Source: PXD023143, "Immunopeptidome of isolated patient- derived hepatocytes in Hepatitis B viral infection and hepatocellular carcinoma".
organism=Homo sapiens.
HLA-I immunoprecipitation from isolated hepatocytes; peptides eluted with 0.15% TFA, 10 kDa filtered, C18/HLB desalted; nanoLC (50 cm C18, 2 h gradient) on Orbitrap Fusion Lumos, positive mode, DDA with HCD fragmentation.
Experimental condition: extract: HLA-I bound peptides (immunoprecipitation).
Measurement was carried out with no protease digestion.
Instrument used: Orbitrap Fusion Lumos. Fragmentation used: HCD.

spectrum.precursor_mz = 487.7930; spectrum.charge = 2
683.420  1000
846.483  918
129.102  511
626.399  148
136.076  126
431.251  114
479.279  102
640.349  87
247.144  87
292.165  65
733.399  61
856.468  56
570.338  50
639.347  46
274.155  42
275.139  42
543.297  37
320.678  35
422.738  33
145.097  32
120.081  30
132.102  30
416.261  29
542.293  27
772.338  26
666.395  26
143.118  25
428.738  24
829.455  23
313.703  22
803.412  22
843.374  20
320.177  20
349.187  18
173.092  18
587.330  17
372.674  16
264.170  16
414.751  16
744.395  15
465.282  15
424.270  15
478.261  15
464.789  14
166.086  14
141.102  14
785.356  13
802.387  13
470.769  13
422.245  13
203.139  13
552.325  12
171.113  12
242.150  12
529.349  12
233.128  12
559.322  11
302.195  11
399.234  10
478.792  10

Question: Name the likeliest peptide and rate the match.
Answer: KYGPIRQI
Estimated confidence: 99%

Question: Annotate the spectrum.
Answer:
132.102 → y1
416.261 → y3
529.349 → y4
626.399 → y5
313.703 → y5++
683.420 → y6
846.483 → y7
292.165 → b2
349.187 → b3
559.322 → b5
422.245 → b7++
242.150 → y2-H2O
399.234 → y3-NH3
666.395 → y6-NH3
829.455 → y7-NH3
274.155 → b2-H2O
275.139 → b2-NH3
542.293 → b5-NH3
264.170 → a2
478.792 → p-H2O++
479.279 → p-NH3++
424.270 → internal-GPIR
136.076 → immonium Y

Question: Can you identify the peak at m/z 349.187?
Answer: It is b3 at m/z 349.187: the first 3 residues (KYG), charge 1+.